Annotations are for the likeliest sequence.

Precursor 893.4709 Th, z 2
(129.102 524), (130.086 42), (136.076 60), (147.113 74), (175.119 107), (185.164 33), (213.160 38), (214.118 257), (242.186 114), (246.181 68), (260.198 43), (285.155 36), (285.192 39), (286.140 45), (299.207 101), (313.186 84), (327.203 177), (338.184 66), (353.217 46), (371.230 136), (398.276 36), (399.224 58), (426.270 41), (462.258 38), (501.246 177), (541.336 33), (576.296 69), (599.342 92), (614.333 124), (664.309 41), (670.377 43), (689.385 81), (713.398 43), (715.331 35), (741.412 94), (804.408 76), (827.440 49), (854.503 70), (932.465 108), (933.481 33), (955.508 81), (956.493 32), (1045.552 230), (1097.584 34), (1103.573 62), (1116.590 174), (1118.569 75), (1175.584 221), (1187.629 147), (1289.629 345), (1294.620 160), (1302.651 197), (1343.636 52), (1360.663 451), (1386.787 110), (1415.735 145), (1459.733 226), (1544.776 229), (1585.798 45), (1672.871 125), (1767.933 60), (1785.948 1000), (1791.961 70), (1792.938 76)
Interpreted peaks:
175.119 → y1+ +R
338.184 → y2+ +Y
501.246 → y3+ +Y
614.333 → y4+ +I
713.398 → y5+ +V
827.440 → y6+ +N
955.508 → y7+ +Q
1118.569 → y8+ +Y
1175.584 → y9+ +G
1289.629 → y10+ +N
1360.663 → y11+ +A
1459.733 → y12+ +V
214.118 → b3+ +GGV
327.203 → b4+ +I
426.270 → b5+ +V
1343.636 → y11-NH3+
299.207 → a4+
398.276 → a5+
285.155 → VAN internal
136.076 → imm Y
Peptide matches:
1. GGVIVANGYQNVIYYR, probability 99%
Modifications: none
Monoisotopic mass: 1784.9210 Da
Bonds covered: 13 of 15
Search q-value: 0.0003
Protein match: 3-keto-disaccharide hydrolase domain-containing protein (NEMVEDRAFT_v1g246689, A7SQ30)
Position in protein: 544-559
Organism: Nematostella vectensis

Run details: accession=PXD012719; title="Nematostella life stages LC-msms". Organism(s): Nematostella vectensis. Eggs dejellied with cysteine; lysis in 8 M urea/ammonium bicarbonate, DTT/iodoacetamide, trypsin digestion, C18 StageTip desalting; nanoUHPLC 180-min gradient on 50 cm PepMap C18, Q Exactive Plus, data-dependent top-15 HCD. The digestion used trypsin. Fragment m/z values are singly charged equivalents where a charge could be assigned, and as recorded otherwise.